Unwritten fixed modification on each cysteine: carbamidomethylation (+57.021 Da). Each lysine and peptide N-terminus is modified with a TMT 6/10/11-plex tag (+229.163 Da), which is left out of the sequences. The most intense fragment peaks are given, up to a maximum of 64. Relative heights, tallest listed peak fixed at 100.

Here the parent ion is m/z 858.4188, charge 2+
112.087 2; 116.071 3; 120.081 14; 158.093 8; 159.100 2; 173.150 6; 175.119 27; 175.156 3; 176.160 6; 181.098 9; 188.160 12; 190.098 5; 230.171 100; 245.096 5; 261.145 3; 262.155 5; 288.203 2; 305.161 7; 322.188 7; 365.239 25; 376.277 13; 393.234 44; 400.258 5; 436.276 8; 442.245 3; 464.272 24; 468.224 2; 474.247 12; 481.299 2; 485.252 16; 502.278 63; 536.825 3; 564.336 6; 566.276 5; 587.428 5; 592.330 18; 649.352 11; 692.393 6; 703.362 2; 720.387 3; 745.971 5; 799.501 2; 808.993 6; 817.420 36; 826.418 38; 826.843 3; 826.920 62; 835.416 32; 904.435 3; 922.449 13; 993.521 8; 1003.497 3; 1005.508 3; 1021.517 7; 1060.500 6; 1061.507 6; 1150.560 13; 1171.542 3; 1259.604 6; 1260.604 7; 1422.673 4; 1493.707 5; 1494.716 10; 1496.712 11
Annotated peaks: y1 = 175.12; y2 = 322.19; y4 = 566.28; b1 = 393.23; b2 = 464.27; b3 = 592.33; b4 = 649.35; b5 = 720.39; b6 = 835.42; b7 = 922.45; b8 = 1021.52; b9 = 1150.56; y1-17 = 158.09; y2-17 = 305.16; y4-64 = 502.28; y7-64 = 817.42; y12-64 = 1259.60; b5-17 = 703.36; b7-18 = 904.44; b8-18 = 1003.50; a1 = 365.24; a2 = 436.28; a3 = 564.34; a5 = 692.39; a8 = 993.52; precursor-64^2 = 826.42; imm. R-17 = 112.09; imm. F = 120.08; tag ion = 230.17; precursor-64^2 13C = 826.92; y12-64 13C = 1260.60
Match: YAQGADSVEPM(ox)FR, probability 0.99
Mods: oxidation on M11
Theoretical neutral mass: 1714.8188 Da
Precursor error: +2.5 ppm
Stretches of unproven order: P10-M11

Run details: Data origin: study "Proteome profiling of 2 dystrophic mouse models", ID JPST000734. The sample material stems from Mus musculus. Experimental condition: strain: C57BL/6 background; material: tibialis anterior muscle; health: mixed: healthy and Duchenne muscular dystrophy models; time: 16 weeks of age; multiplexed genotypes: wild type, mdx, mdx52 (3 mice each); fraction: IEF fraction 37. Proteolysis: trypsin. Mass spectrometer Q Exactive, fragmentation HCD.